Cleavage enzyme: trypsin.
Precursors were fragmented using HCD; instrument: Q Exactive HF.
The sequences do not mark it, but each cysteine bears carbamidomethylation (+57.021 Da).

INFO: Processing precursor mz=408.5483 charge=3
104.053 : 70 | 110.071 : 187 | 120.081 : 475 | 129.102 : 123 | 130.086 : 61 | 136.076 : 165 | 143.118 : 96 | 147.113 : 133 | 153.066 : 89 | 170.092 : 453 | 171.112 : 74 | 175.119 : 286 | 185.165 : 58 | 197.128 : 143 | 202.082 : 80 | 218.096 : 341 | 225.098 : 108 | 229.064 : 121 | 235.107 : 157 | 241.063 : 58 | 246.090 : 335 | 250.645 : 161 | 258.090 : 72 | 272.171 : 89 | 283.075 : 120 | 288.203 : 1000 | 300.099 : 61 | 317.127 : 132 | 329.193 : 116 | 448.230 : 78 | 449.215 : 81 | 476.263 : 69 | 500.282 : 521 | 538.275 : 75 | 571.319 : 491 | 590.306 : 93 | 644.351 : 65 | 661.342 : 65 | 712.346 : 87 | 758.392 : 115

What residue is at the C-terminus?
R, arginine.

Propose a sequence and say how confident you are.
QLSHPANFGPR [almost certain, 99%]

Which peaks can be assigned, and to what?
175.119: y1+ | 272.171: y2+ | 329.193: y3+ | 476.263: y4+ | 590.306: y5+ | 661.342: y6+ | 758.392: y7+ | 448.230: b8++ | 449.215: b4-NH3+ | 110.071: imm(H) | 120.081: imm(F)

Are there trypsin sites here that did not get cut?
No, none.